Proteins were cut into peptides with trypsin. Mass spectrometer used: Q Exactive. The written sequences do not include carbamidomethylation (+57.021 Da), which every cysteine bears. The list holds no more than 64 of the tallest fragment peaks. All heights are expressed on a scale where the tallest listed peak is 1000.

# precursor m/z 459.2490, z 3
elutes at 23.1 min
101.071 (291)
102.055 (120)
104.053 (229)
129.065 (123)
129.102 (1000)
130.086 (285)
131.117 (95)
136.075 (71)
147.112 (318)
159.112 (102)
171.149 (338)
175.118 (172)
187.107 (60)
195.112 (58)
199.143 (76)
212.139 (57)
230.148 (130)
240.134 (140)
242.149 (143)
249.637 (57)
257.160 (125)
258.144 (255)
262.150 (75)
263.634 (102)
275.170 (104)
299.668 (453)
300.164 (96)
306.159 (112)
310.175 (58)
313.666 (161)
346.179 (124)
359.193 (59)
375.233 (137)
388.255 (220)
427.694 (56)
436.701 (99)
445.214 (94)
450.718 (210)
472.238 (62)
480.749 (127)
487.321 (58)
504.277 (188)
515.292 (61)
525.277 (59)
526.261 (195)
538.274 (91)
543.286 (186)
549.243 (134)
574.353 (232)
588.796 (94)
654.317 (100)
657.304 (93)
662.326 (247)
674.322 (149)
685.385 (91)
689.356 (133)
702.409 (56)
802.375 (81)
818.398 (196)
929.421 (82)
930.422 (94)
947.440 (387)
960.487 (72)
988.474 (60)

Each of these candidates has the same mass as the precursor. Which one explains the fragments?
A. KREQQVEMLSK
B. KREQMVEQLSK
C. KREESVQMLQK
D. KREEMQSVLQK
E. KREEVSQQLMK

Candidate D.

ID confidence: 99%
Interpreted peaks: {"101.071": "Q immonium", "102.055": "E immonium", "104.053": "M immonium", "129.102": "y1-H2O", "130.086": "y1-NH3", "147.112": "y1", "257.160": "y2-H2O", "258.144": "y2-NH3", "263.634": "b4-NH3^2", "275.170": "y2", "388.255": "y3", "436.701": "b7-NH3^2", "445.214": "b7^2", "487.321": "y4", "515.292": "a4", "525.277": "b4-H2O", "526.261": "b4-NH3", "543.286": "b4", "574.353": "y5", "657.304": "b5-NH3", "674.322": "b5", "685.385": "y6-NH3", "702.409": "y6", "802.375": "b6", "960.487": "a8", "988.474": "b8"}